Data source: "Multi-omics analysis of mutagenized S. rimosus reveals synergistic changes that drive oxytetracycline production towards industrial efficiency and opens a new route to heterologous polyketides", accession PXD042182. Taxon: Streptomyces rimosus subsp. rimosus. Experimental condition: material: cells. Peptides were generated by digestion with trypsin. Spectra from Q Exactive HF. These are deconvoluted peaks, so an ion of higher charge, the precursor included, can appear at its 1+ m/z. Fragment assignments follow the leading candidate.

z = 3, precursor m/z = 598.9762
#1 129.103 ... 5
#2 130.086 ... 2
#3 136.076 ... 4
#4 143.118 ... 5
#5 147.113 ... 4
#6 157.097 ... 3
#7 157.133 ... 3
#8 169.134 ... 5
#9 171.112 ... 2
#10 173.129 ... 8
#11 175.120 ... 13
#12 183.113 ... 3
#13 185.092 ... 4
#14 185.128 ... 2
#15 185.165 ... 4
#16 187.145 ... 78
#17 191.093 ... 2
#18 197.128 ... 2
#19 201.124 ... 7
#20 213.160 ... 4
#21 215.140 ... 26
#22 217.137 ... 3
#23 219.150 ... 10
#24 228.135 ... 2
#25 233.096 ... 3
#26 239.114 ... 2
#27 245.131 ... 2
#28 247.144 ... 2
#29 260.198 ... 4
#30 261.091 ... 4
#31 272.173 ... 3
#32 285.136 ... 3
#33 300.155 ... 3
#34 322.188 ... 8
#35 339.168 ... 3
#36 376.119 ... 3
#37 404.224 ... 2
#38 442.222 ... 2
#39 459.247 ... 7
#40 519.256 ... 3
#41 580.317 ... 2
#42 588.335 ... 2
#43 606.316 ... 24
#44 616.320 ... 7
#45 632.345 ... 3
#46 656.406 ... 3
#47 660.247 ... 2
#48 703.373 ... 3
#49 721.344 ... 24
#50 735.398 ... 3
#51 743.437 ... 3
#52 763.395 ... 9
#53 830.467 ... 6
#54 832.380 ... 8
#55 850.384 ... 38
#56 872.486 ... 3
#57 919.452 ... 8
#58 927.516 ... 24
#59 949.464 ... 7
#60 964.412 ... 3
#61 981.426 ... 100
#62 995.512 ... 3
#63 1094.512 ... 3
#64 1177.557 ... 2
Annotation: {"175.120": "y1 +R", "404.224": "y3 +QT", "519.256": "y4 +D", "632.345": "y5 +I", "703.373": "y6 +A", "919.452": "y8 +SE", "616.320": "b5", "763.395": "b6 +F", "300.155": "b5-NH3^2+", "735.398": "a6", "136.076": "immonium Y"}
Call: RYPAQFISEAIDQTR 90%
Modifications: none; Formula: C79H123N23O25; Precursor error: +0.4 ppm; Matched intensity: 11%; Bond coverage: 8 of 14; Taxon: Streptomyces rimosus; Measured neutral mass: 1793.907 Da